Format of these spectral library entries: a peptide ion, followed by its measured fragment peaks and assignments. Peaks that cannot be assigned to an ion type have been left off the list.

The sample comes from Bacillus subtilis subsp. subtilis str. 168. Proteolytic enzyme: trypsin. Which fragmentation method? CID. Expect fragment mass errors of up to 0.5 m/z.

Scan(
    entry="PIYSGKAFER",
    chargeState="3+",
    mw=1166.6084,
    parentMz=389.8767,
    productMz=[175.1, 183.1, 211.1, 354.4, 359.5, 397.7, 451.5, 479.4, 518.2, 522.3, 523.5, 536.0, 646.5],
    rel=[3, 12, 5, 3, 2, 3, 12, 100, 2, 10, 2, 30, 3],
    ion=["y1", "a2", "b2", "y6 2+", "b7 2+", "y7 2+", "y3", "y8 2+", "b5", "y4", "y4 isotope", "y9 2+", "b6"]
)
Estimated confidence: very high

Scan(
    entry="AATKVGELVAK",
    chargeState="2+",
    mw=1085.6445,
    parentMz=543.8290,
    productMz=[201.1, 218.2, 226.1, 354.2, 372.2, 422.4, 430.3, 431.3, 443.3, 453.3, 463.9, 471.3, 472.9, 508.5, 534.6, 559.4, 616.4, 617.4, 657.4, 697.4, 715.5, 716.5, 770.5, 843.6, 844.6, 851.6, 869.6, 870.6, 922.6, 940.6, 941.7, 944.6, 945.7],
    rel=[2, 9, 2, 11, 4, 14, 16, 3, 3, 10, 13, 22, 53, 15, 100, 3, 73, 19, 9, 4, 76, 26, 8, 11, 5, 2, 14, 5, 3, 11, 6, 8, 4],
    ion=["y2-NH3", "y2", "b3-H2O", "b4-H2O", "b4", "y8 2+", "y4", "y4 isotope", "a5", "b5-H2O", "y9-H2O 2+", "b5", "y9 2+", "y10 2+", "prec-H2O 2+", "y5", "y6", "y6 isotope", "b7", "y7-H2O", "y7", "y7 isotope", "b8", "y8", "y8 isotope", "b9-H2O", "b9", "b9 isotope", "b10-H2O", "b10", "b10 isotope", "y9", "y9 isotope"]
)
Estimated confidence: very high

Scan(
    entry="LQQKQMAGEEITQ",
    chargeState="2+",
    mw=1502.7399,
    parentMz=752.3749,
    productMz=[248.2, 361.2, 370.3, 473.3, 490.3, 602.4, 603.4, 626.5, 632.0, 676.4, 679.5, 828.5, 829.5, 878.5, 1014.7, 1143.7, 1256.7, 1257.8, 1262.7, 1357.9],
    rel=[25, 19, 16, 28, 23, 40, 17, 15, 33, 39, 59, 66, 23, 15, 56, 30, 100, 43, 19, 21],
    ion=["y2", "y3", "b3", "y4-NH3", "y4", "y5-NH3", "y5-NH3 isotope", "b5", "y11 2+", "y6", "b12 2+", "b7", "b7 isotope", "y8", "b9", "b10", "b11", "b11 isotope", "y11", "b12"]
)
Estimated confidence: very high

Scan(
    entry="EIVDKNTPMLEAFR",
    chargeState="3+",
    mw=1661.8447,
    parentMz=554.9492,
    productMz=[243.2, 318.2, 322.3, 391.7, 393.3, 432.3, 439.3, 440.3, 522.3, 523.4, 603.9, 626.9, 635.4, 661.4, 710.8, 766.4, 782.4, 783.4, 800.5, 863.6, 1010.5],
    rel=[6, 19, 12, 23, 30, 100, 7, 16, 64, 7, 9, 21, 44, 55, 51, 12, 50, 8, 7, 19, 26],
    ion=["b2", "y5 2+", "y2", "b7-H2O 2+", "y3", "y7 2+", "b4-H2O", "b8-H2O 2+ or b4-NH3", "y4", "y4 isotope", "y10 2+", "b11-H2O 2+", "y5", "y11 2+", "y12 2+", "y6", "b7-H2O", "b7-H2O isotope", "b7", "y7", "b9-H2O"]
)
Estimated confidence: high